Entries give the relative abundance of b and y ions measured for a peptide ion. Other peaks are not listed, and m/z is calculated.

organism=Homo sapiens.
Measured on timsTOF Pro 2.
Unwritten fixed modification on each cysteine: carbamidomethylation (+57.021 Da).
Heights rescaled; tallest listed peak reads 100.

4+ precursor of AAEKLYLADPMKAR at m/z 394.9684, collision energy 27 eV
* {246.156, 37} <y2+>
* {359.189, 45} <y6++>
* {374.251, 38} <y3+>
* {400.219, 27} <b4+>
* {488.261, 29} <b9++>
* {505.292, 100} <y4+>
* {513.303, 35} <b5+>
* {602.308, 13} <b11++>
* {602.344, 90} <y5+>
* {676.366, 13} <b6+>
* {717.371, 29} <y6+>
* {788.408, 29} <y7+>
* {789.451, 20} <b7+>
* {901.492, 25} <y8+>

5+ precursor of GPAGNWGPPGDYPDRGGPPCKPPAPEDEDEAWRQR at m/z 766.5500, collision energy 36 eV
* {226.119, 38} <b3+>
* {423.222, 59} <y6++>
* {480.736, 52} <y7++>
* {583.262, 35} <b6+>
* {602.771, 46} <y9++>
* {640.284, 100} <b7+>
* {715.818, 74} <y11++>
* {716.395, 47} <y5+>
* {737.337, 55} <b8+>
* {751.337, 54} <y12++>
* {797.855, 51} <b16++>
* {799.863, 44} <y13++>
* {826.366, 62} <b17++>
* {845.438, 38} <y6+>
* {848.390, 68} <y14++>
* {912.437, 32} <y15++>
* {923.419, 53} <b19++>
* {992.453, 41} <y16++>
* {1003.434, 44} <b20++>
* {1006.438, 25} <b11+>
* {1067.482, 30} <b21++>
* {1169.501, 5} <b12+>
* {1224.577, 56} <y21++>
* {1370.614, 42} <b27++>
* {1381.581, 5} <b14+>

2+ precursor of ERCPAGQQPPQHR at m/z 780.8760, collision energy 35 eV
* {446.182, 54} <b3+>
* {537.289, 100} <y4+>
* {634.342, 44} <y5+>
* {762.401, 80} <y6+>
* {799.352, 71} <b7+>
* {927.410, 26} <b8+>
* {947.481, 24} <y8+>
* {1018.518, 40} <y9+>
* {1115.570, 62} <y10+>
* {1386.633, 22} <b12+>

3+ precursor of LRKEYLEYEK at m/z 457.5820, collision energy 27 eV
* {270.192, 28} <b2+>
* {276.155, 27} <y2+>
* {398.287, 24} <b3+>
* {402.242, 28} <b6++>
* {439.219, 50} <y3+>
* {466.764, 31} <b7++>
* {527.330, 100} <b4+>
* {548.295, 39} <b8++>
* {568.261, 56} <y4+>
* {681.345, 50} <y5+>
* {690.393, 17} <b5+>
* {844.409, 19} <y6+>
* {932.520, 23} <b7+>

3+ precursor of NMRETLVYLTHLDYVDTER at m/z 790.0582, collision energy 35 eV
* {405.209, 49} <y3+>
* {520.236, 51} <y4+>
* {531.234, 54} <b4+>
* {574.273, 74} <y9++>
* {611.318, 67} <b10++>
* {619.305, 20} <y5+>
* {679.848, 100} <b11++>
* {745.366, 33} <b6+>
* {762.870, 72} <y12++>
* {782.368, 52} <y6+>
* {793.903, 44} <b13++>
* {844.435, 52} <b7+>
* {868.946, 74} <y14++>
* {897.395, 35} <y7+>
* {982.483, 43} <b16++>
* {1007.498, 29} <b8+>
* {1010.479, 55} <y8+>
* {1147.538, 38} <y9+>
* {1221.630, 39} <b10+>

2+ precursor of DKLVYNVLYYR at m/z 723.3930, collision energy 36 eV
* {244.129, 15} <b2+>
* {338.182, 13} <y2+>
* {357.213, 46} <b3+>
* {456.282, 29} <b4+>
* {501.246, 32} <y3+>
* {614.330, 29} <y4+>
* {619.345, 24} <b5+>
* {713.398, 48} <y5+>
* {733.388, 15} <b6+>
* {827.441, 62} <y6+>
* {832.456, 9} <b7+>
* {945.540, 15} <b8+>
* {990.504, 100} <y7+>
* {1089.573, 44} <y8+>
* {1202.657, 16} <y9+>

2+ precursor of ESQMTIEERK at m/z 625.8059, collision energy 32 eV
* {303.214, 63} <y2+>
* {432.257, 80} <y3+>
* {561.299, 89} <y4+>
* {674.383, 25} <y5+>
* {775.431, 100} <y6+>
* {906.471, 11} <y7+>
* {948.398, 60} <b8+>
* {1034.530, 27} <y8+>

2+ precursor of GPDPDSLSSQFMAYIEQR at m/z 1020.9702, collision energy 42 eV
* {270.108, 39} <b3+>
* {303.178, 31} <y2+>
* {432.220, 44} <y3+>
* {482.188, 38} <b5+>
* {545.304, 67} <y4+>
* {569.220, 48} <b6+>
* {682.304, 100} <b7+>
* {708.367, 75} <y5+>
* {769.336, 55} <b8+>
* {779.405, 29} <y6+>
* {856.368, 34} <b9+>
* {910.445, 5} <y7+>
* {984.427, 31} <b10+>
* {1057.514, 45} <y8+>
* {1131.495, 21} <b11+>
* {1185.572, 38} <y9+>
* {1262.536, 19} <b12+>
* {1272.604, 22} <y10+>
* {1333.573, 24} <b13+>
* {1359.636, 26} <y11+>
* {1472.720, 5} <y12+>
* {1496.636, 23} <b14+>
* {1609.720, 5} <b15+>

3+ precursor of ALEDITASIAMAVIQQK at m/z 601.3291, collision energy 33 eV
* {275.171, 34} <y2+>
* {403.230, 61} <y3+>
* {429.198, 18} <b4+>
* {516.314, 39} <y4+>
* {542.282, 41} <b5+>
* {615.382, 44} <y5+>
* {643.330, 56} <b6+>
* {686.420, 100} <y6+>
* {687.395, 5} <y13++>
* {714.367, 23} <b7+>
* {801.399, 31} <b8+>
* {817.460, 88} <y7+>
* {888.497, 51} <y8+>
* {914.483, 42} <b9+>
* {985.520, 17} <b10+>
* {1001.581, 16} <y9+>
* {1088.613, 10} <y10+>
* {1159.650, 22} <y11+>

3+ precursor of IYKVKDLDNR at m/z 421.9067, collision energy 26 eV
* {430.235, 44} <y7++>
* {494.283, 19} <y8++>
* {504.318, 33} <b4+>
* {517.273, 47} <y4+>
* {575.814, 60} <y9++>
* {632.300, 40} <y5+>
* {760.395, 34} <y6+>
* {859.463, 100} <y7+>